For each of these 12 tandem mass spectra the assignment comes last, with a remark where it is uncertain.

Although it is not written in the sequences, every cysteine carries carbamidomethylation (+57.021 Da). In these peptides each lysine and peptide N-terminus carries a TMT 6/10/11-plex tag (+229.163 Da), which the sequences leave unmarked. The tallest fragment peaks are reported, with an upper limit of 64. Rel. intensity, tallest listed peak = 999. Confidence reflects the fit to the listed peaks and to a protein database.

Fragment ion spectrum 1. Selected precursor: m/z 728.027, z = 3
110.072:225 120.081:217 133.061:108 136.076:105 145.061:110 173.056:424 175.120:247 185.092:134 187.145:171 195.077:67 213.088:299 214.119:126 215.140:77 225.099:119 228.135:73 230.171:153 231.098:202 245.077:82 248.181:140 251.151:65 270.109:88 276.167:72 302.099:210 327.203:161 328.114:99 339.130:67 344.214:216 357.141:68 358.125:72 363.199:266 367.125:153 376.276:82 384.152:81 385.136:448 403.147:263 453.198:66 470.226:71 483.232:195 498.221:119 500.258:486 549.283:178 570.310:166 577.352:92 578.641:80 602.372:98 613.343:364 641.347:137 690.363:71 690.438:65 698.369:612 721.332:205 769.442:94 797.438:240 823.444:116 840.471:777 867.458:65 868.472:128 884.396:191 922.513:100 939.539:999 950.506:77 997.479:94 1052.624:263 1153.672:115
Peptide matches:
#1 NPEAGVATTDLYGN(+0.98)CTLR | 99%
Marked peaks: [(175.12, "y1"), (549.28, "y4"), (721.33, "y6"), (884.40, "y7"), (997.48, "y8"), (344.21, "b1"), (570.31, "b3"), (641.35, "b4"), (698.37, "b5"), (797.44, "b6"), (868.47, "b7"), (613.34, "a4"), (769.44, "a6"), (840.47, "a7"), (228.14, "int AGV"), (136.08, "immonium Y"), (230.17, "whole tag")]

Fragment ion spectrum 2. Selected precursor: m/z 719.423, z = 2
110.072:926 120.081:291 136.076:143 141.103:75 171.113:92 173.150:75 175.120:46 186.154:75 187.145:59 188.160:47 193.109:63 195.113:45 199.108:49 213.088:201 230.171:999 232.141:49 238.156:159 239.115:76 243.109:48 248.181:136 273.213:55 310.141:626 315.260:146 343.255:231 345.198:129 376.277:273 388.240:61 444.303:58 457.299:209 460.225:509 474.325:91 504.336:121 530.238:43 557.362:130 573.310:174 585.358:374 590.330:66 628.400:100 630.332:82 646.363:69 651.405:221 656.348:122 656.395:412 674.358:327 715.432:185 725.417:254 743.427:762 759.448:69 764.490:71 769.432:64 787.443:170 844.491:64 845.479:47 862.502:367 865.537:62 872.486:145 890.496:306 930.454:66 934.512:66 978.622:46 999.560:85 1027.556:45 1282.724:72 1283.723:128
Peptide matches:
#1 DN(+0.98)LTIFQK | 99%
Marked peaks: [(376.28, "y1"), (504.34, "y2"), (651.41, "y3"), (764.49, "y4"), (865.54, "y5"), (978.62, "y6"), (345.20, "b1"), (460.23, "b2"), (573.31, "b3"), (674.36, "b4"), (787.44, "b5"), (934.51, "b6"), (656.35, "b4-18"), (769.43, "b5-18"), (646.36, "a4"), (759.45, "a5"), (120.08, "immonium F"), (230.17, "whole tag")]

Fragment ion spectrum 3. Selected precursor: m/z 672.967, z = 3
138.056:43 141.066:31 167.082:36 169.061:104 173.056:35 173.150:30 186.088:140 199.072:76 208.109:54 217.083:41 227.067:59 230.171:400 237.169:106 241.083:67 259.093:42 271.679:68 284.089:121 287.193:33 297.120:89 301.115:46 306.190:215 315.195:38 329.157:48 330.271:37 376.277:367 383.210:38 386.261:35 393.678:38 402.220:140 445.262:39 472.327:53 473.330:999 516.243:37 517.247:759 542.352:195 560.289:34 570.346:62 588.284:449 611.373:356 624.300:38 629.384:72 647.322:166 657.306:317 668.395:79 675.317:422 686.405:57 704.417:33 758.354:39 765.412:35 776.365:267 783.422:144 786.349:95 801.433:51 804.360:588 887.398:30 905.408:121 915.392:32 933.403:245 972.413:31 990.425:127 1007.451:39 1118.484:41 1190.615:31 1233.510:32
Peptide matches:
#1 GDDASEEGQN(+0.98)GSS(+79.97)PK | 98%
Marked peaks: [(376.28, "y1"), (473.33, "y2"), (237.17, "y2(2+)"), (287.19, "b1"), (402.22, "b2"), (517.25, "b3"), (588.28, "b4"), (675.32, "b5"), (804.36, "b6"), (933.40, "b7"), (990.43, "b8"), (1118.48, "b9"), (1233.51, "b10"), (542.35, "y3-98"), (271.68, "y3-98(2+)"), (629.38, "y4-98"), (315.20, "y4-98(2+)"), (686.41, "y5-98"), (801.43, "y6-98"), (657.31, "b5-18"), (786.35, "b6-18"), (915.39, "b7-18"), (972.41, "b8-18"), (560.29, "a4"), (647.32, "a5"), (776.37, "a6"), (905.41, "a7"), (173.06, "int N(+0.98)G"), (186.09, "int GQ"), (199.07, "int SE-18"), (217.08, "int SE"), (241.08, "int EE-18"), (259.09, "int EE"), (301.12, "int GQN(+0.98)"), (230.17, "whole tag")]

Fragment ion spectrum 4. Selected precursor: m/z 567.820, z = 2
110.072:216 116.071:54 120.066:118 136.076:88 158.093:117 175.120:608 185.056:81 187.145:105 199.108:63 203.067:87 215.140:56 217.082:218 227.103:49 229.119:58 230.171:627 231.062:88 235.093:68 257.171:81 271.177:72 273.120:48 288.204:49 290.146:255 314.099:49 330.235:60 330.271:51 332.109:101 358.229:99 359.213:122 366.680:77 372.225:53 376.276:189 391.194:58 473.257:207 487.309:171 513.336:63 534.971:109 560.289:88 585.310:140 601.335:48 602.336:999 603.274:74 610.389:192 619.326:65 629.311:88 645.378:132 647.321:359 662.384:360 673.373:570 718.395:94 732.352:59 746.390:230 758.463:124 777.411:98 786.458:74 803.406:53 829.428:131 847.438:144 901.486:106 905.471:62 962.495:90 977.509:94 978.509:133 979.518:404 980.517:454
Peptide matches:
#1 QN(+0.98)SSVTLR | 98%
Marked peaks: [(175.12, "y1"), (288.20, "y2"), (662.38, "y6"), (777.41, "y7"), (358.23, "b1"), (473.26, "b2"), (560.29, "b3"), (647.32, "b4"), (746.39, "b5"), (847.44, "b6"), (158.09, "y1-17"), (271.18, "y2-17"), (372.23, "y3-17"), (629.31, "b4-18"), (829.43, "b6-18"), (330.24, "a1"), (619.33, "a4"), (718.40, "a5"), (230.17, "whole tag")]

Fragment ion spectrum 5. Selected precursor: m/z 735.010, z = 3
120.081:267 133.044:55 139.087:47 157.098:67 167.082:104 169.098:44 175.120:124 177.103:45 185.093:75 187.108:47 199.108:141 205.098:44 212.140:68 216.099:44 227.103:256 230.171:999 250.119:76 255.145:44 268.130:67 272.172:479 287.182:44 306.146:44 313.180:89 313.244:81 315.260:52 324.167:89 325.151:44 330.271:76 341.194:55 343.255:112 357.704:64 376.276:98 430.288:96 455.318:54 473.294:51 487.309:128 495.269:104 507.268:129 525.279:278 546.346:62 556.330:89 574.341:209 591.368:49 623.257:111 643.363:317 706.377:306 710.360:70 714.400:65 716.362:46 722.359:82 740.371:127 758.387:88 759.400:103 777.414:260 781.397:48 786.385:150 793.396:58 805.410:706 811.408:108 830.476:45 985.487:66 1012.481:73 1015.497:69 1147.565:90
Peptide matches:
#1 LSGSCAPSTGFASQPSS(+79.97)PR | 98%
Marked peaks: [(175.12, "y1"), (272.17, "y2"), (623.26, "y5"), (343.26, "b1"), (430.29, "b2"), (487.31, "b3"), (574.34, "b4"), (805.41, "b6"), (1147.57, "b10"), (255.15, "y2-17"), (341.19, "y3-98"), (525.28, "y5-98"), (740.37, "y7-98"), (811.41, "y8-98"), (1015.50, "y10-98"), (556.33, "b4-18"), (716.36, "b5-18"), (315.26, "a1"), (546.35, "a4"), (777.41, "a6"), (306.15, "int TGF"), (120.08, "immonium F"), (133.04, "immonium C(cam)"), (230.17, "whole tag")]

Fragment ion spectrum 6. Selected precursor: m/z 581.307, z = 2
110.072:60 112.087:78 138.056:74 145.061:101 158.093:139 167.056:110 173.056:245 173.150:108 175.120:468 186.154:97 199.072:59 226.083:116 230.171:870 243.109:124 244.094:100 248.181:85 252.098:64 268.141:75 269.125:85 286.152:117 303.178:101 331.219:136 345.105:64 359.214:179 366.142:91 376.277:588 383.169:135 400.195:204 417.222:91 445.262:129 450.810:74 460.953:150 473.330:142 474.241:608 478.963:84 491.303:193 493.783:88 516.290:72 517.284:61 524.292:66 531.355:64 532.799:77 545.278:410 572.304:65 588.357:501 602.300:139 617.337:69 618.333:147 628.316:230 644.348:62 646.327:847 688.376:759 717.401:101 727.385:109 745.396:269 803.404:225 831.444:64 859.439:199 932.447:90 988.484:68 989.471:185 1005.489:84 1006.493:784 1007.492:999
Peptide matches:
#1 EDAAQ(+0.98)LQ(+0.98)R | 75%
#2 EDQALNSR | 10%
Marked peaks, taking the likeliest candidate: [(175.12, "y1"), (359.21, "b1"), (474.24, "b2"), (545.28, "b3"), (158.09, "y1-17"), (286.15, "y2-18"), (331.22, "a1"), (517.28, "a3"), (572.30, "precursor-18(2+)"), (112.09, "immonium R-17"), (230.17, "whole tag")]

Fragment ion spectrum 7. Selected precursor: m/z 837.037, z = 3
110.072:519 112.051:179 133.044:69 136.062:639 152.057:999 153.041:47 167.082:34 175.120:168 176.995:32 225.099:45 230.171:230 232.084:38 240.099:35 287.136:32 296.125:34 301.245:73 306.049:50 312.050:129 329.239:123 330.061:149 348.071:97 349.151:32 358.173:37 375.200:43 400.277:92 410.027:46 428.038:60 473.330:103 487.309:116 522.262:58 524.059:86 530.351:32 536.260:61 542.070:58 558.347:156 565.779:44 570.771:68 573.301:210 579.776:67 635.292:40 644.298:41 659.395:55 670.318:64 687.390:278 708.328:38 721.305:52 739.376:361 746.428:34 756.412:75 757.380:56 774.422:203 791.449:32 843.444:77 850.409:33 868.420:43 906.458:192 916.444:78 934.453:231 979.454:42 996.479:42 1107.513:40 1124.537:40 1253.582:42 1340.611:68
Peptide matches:
#1 VASAESCHSEQQEPS(+79.97)PTAER | 99%
Marked peaks: [(175.12, "y1"), (375.20, "y3"), (573.30, "y5"), (329.24, "b1"), (400.28, "b2"), (487.31, "b3"), (558.35, "b4"), (687.39, "b5"), (774.42, "b6"), (934.45, "b7"), (536.26, "b8(2+)"), (579.78, "b9(2+)"), (644.30, "b10(2+)"), (708.33, "b11(2+)"), (287.14, "y2-17"), (358.17, "y3-17"), (739.38, "y7-98"), (868.42, "y8-98"), (996.48, "y9-98"), (1124.54, "y10-98"), (1253.58, "y11-98"), (1340.61, "y12-98"), (756.41, "b6-18"), (916.44, "b7-18"), (570.77, "b9-18(2+)"), (635.29, "b10-18(2+)"), (301.25, "a1"), (530.35, "a4"), (659.40, "a5"), (746.43, "a6"), (906.46, "a7"), (225.10, "int HS"), (110.07, "immonium H"), (133.04, "immonium C(cam)"), (230.17, "whole tag")]

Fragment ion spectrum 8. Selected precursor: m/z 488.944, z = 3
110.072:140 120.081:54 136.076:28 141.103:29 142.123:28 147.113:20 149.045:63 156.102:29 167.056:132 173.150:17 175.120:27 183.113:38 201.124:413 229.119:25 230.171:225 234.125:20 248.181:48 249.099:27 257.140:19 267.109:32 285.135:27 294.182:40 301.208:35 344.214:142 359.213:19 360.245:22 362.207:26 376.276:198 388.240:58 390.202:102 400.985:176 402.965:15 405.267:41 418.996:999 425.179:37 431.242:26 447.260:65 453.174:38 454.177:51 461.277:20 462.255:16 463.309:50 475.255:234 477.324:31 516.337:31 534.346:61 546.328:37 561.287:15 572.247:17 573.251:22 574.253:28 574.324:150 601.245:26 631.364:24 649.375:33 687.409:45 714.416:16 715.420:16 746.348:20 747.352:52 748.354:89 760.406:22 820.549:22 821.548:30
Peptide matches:
#1 NMVLQ(+0.98)N(+0.98)GTK | 98%
Marked peaks: [(376.28, "y1"), (477.32, "y2"), (534.35, "y3"), (649.38, "y4"), (344.21, "b1"), (475.26, "b2"), (574.32, "b3"), (687.41, "b4"), (516.34, "y3-18"), (631.36, "y4-18"), (760.41, "y5-18"), (447.26, "a2"), (546.33, "a3"), (230.17, "whole tag")]

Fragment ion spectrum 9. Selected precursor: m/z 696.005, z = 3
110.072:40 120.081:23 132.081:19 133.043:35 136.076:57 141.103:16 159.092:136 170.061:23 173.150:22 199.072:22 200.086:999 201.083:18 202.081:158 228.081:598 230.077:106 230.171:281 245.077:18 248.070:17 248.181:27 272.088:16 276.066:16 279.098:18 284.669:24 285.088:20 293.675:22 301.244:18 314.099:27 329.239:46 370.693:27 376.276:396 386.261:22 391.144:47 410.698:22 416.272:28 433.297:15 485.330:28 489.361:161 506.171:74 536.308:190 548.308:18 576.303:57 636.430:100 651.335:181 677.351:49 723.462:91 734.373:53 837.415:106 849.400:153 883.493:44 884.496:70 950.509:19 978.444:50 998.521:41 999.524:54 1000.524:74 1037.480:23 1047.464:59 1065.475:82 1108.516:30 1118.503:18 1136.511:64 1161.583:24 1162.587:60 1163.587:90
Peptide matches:
#1 VSCTGN(+0.98)ESALWDCK | 99%
Marked peaks: [(376.28, "y1"), (536.31, "y2"), (651.34, "y3"), (837.42, "y4"), (329.24, "b1"), (416.27, "b2"), (576.30, "b3"), (677.35, "b4"), (734.37, "b5"), (849.40, "b6"), (978.44, "b7"), (1065.48, "b8"), (1136.51, "b9"), (410.70, "y4-17(2+)"), (1047.46, "b8-18"), (1118.50, "b9-18"), (301.24, "a1"), (548.31, "a3"), (1037.48, "a8"), (1108.52, "a9"), (133.04, "immonium C(cam)"), (159.09, "immonium W"), (230.17, "whole tag")]

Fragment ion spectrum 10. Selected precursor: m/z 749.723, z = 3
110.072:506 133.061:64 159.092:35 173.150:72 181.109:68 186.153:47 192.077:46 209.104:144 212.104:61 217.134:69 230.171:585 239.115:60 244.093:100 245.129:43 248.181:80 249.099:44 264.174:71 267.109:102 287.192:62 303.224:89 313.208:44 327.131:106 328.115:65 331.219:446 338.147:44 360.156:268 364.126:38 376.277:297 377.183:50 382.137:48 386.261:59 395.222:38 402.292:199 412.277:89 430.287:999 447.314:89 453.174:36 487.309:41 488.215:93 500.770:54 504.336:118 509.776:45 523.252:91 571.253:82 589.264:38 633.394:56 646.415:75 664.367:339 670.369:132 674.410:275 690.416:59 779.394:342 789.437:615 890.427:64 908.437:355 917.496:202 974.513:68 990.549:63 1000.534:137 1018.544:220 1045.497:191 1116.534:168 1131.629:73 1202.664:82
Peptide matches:
#1 TVPFN(+0.98)QTIAHEDCQK | 99%
Marked peaks: [(376.28, "y1"), (504.34, "y2"), (664.37, "y3"), (779.39, "y4"), (908.44, "y5"), (1045.50, "y6"), (523.25, "y6(2+)"), (1116.53, "y7"), (331.22, "b1"), (430.29, "b2"), (674.41, "b4"), (789.44, "b5"), (917.50, "b6"), (1018.54, "b7"), (1131.63, "b8"), (1202.66, "b9"), (670.37, "b10(2+)"), (487.31, "y2-17"), (890.43, "y5-18"), (412.28, "b2-18"), (1000.53, "b7-18"), (303.22, "a1"), (402.29, "a2"), (646.42, "a4"), (990.55, "a7"), (181.11, "int AH-28"), (209.10, "int AH"), (217.13, "int PF-28"), (239.12, "int HE-28"), (244.09, "int N(+0.98)Q"), (245.13, "int PF"), (249.10, "int HE-18"), (267.11, "int HE"), (338.15, "int AHE"), (360.16, "int PFN(+0.98)"), (364.13, "int HED-18"), (382.14, "int HED"), (453.17, "int AHED"), (488.22, "int PFN(+0.98)Q"), (589.26, "int PFN(+0.98)QT"), (110.07, "immonium H"), (230.17, "whole tag")]

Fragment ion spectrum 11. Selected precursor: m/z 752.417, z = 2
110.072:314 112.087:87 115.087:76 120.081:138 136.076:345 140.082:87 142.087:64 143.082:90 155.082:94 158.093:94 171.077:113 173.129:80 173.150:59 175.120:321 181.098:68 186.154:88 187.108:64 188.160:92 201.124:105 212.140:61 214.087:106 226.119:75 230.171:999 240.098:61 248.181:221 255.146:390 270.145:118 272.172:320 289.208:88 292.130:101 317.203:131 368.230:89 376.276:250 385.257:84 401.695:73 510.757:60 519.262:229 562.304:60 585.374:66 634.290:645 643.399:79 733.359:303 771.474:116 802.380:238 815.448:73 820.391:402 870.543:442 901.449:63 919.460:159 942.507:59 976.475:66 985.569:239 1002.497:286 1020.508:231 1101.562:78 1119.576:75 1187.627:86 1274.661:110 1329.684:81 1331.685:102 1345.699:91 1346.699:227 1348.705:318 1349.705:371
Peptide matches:
#1 SSDN(+0.98)VSVTVLPR | 99%
Marked peaks: [(175.12, "y1"), (272.17, "y2"), (385.26, "y3"), (585.37, "y5"), (771.47, "y7"), (870.54, "y8"), (985.57, "y9"), (1187.63, "y11"), (317.20, "b1"), (519.26, "b3"), (634.29, "b4"), (733.36, "b5"), (820.39, "b6"), (919.46, "b7"), (1020.51, "b8"), (1119.58, "b9"), (158.09, "y1-17"), (255.15, "y2-17"), (368.23, "y3-17"), (802.38, "b6-18"), (901.45, "b7-18"), (1002.50, "b8-18"), (1101.56, "b9-18"), (289.21, "a1"), (173.13, "int VT-28"), (187.11, "int VS"), (201.12, "int VT"), (112.09, "immonium R-17"), (230.17, "whole tag")]

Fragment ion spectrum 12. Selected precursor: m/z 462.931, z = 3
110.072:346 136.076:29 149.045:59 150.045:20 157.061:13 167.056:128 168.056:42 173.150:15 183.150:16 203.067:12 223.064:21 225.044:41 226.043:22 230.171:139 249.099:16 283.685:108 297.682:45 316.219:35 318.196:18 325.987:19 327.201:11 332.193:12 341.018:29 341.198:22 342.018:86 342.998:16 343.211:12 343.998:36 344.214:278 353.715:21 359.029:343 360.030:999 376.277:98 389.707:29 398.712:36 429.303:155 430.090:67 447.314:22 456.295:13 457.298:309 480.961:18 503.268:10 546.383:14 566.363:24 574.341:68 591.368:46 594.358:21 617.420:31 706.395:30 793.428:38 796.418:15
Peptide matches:
#1 NLHSN(+0.98)QSK | 99%
Marked peaks: [(376.28, "y1"), (591.37, "y3"), (706.40, "y4"), (793.43, "y5"), (344.21, "b1"), (457.30, "b2"), (594.36, "b3"), (297.68, "b3(2+)"), (341.20, "b4(2+)"), (796.42, "b5"), (398.71, "b5(2+)"), (574.34, "y3-17"), (332.19, "b4-18(2+)"), (389.71, "b5-18(2+)"), (316.22, "a1"), (429.30, "a2"), (566.36, "a3"), (110.07, "immonium H"), (230.17, "whole tag")]

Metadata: Sampled organism(s): Mus musculus.